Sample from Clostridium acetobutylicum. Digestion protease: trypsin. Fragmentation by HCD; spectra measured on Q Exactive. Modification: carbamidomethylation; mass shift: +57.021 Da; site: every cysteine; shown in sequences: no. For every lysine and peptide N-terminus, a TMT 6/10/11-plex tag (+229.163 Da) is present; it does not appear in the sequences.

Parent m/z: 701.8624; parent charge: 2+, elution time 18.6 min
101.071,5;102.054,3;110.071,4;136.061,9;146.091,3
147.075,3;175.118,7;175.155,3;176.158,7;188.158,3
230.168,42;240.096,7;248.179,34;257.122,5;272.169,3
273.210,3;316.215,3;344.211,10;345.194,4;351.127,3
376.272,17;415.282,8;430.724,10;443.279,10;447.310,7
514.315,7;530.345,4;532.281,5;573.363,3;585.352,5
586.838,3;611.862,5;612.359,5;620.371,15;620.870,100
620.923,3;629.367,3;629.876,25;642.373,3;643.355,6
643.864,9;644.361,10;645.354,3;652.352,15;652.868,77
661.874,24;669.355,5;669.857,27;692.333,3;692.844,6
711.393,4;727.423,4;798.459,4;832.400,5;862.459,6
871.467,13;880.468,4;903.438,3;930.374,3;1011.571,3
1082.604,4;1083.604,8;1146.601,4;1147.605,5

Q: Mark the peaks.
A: tag ion = 230.168; a1 = 316.215; b1 = 344.211; y1 = 376.272; a2 = 415.282; b2 = 443.279; y2 = 447.310; b3 = 514.315; y3-64 = 530.345; b4 = 585.352; b5 = 642.373; p-98^2+ = 652.868; p-64^2+ = 669.857; b6-98 = 711.393; y7-98 = 862.459

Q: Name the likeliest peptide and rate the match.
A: NVAAGS[Phospho]M[Oxidation]AK, very high

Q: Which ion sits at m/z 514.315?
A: You are looking at b3 at m/z 514.315, which corresponds to the first 3 residues (NVA), charge 1+.

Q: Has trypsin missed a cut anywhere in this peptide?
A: It has none.

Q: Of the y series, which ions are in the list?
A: y1 and y2.

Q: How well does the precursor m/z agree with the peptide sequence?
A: The mass error is +0.7 ppm, as the calculated m/z is 701.8619.